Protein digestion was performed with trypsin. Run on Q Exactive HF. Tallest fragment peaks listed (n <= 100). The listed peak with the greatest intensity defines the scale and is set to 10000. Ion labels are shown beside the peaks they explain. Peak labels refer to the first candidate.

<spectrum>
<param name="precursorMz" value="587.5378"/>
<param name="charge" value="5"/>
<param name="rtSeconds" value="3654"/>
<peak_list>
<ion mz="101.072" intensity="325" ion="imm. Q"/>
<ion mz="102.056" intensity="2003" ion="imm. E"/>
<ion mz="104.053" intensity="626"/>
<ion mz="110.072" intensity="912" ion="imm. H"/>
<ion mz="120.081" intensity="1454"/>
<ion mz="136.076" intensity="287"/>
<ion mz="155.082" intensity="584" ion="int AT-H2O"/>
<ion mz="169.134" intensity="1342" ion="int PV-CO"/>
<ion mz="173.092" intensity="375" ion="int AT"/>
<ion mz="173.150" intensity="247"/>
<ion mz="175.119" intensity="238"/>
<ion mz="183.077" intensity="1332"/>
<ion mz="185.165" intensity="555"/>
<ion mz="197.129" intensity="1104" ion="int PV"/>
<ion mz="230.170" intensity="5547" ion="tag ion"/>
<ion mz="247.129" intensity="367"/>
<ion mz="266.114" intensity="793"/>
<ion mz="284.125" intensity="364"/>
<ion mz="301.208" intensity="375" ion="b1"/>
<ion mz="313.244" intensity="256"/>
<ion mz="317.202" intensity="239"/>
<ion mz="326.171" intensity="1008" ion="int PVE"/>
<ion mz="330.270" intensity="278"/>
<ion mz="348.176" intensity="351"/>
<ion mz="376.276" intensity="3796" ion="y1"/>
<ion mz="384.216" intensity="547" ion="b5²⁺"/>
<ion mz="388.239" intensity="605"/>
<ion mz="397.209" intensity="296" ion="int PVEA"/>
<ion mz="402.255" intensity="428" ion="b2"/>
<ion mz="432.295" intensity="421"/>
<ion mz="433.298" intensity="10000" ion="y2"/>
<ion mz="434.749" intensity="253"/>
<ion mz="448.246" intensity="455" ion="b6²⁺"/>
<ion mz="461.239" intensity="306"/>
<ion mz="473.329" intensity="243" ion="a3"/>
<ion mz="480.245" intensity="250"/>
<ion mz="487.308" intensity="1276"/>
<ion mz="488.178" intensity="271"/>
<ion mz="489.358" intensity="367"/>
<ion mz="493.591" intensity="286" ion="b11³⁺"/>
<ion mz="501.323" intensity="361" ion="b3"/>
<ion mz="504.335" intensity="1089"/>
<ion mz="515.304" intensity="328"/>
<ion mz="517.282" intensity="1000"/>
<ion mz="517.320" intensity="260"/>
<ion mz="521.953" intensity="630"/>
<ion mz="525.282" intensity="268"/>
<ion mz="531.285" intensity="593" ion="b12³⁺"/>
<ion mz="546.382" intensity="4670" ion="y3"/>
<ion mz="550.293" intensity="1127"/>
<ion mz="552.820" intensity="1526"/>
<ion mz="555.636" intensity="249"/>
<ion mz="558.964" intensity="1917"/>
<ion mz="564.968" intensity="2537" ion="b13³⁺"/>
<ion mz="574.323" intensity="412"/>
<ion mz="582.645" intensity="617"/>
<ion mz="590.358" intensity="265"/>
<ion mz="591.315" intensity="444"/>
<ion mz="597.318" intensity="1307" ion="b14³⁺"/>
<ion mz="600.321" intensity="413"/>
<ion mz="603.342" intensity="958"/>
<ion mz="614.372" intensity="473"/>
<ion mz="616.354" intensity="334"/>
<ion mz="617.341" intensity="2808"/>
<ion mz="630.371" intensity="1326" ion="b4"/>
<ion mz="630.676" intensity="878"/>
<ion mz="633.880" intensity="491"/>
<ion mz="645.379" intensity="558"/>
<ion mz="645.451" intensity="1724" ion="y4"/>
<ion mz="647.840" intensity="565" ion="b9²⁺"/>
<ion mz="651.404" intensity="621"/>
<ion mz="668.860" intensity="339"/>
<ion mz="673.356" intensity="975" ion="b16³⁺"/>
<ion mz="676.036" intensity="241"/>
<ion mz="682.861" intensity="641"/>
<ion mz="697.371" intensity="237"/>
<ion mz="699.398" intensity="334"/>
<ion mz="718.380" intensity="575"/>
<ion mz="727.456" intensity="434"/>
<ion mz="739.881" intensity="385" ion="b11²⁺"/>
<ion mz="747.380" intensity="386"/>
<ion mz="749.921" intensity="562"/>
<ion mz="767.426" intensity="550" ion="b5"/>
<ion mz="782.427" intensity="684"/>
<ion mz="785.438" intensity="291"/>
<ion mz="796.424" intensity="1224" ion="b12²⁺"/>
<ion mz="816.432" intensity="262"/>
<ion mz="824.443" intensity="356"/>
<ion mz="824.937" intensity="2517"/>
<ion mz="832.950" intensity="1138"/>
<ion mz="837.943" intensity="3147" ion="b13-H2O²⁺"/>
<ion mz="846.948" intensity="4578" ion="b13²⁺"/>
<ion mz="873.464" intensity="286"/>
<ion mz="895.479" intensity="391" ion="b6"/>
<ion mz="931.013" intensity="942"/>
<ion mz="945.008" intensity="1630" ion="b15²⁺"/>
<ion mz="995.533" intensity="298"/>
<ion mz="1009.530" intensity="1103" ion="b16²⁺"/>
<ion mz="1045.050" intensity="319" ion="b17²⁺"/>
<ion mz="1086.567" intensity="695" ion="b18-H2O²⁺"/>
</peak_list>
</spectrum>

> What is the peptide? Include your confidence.
[TMT6plex]-ATVEHQENRPSLTPVEATVVLGK[TMT6plex]
Confidence in the match: 0.99

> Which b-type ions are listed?
b1, b2, b3, b4, b5, b6, b9, b11, b12, b13, b14, b15, b16 and b17.

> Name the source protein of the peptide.
[Pyruvate dehydrogenase (acetyl-transferring)] kinase isozyme 4, mitochondrial (Pdk4, O70571), residues 262 to 284.

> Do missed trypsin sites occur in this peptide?
There are none.